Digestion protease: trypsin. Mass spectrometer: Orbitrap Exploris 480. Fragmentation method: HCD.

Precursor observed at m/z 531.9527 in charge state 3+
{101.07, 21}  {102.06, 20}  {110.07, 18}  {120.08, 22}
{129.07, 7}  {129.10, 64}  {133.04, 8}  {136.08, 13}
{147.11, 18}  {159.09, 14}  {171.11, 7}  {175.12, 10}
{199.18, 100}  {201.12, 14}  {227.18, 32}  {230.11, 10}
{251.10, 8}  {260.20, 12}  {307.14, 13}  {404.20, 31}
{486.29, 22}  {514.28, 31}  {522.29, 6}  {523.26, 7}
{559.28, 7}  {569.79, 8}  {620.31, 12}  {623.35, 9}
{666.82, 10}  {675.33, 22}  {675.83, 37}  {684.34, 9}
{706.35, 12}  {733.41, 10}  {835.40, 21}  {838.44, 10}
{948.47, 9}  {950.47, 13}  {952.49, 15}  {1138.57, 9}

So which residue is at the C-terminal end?
That is lysine (K).

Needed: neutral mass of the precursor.
The m/z less the proton mass (1.00728), all multiplied by 3, is 1592.836 Da.

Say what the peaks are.
147.11,y1 +K
260.20,y2 +L
486.29,y4 +PE
623.35,y5 +H
838.44,y7 +SQ
952.49,y8 +N
1138.57,y9 +W
569.79,y9²⁺
620.31,y10²⁺ +T
684.34,y11²⁺ +Q
227.18,b2 +LI
129.10,y1-H2O
733.41,y6-H2O
675.33,y11-H2O²⁺
675.83,y11-NH3²⁺
199.18,a2
230.11,internal QT
101.07,Q immonium
102.06,E immonium
110.07,H immonium
159.09,W immonium

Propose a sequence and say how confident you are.
LIQTWNSQHPELK
Chance of being right: 99%

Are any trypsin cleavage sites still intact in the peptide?
None present.

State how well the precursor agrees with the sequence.
Calculated m/z: 531.9510; error: +3.2 ppm.

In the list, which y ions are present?
y1, y2, y4, y5, y7, y8, y9, y10 and y11.

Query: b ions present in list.
b2.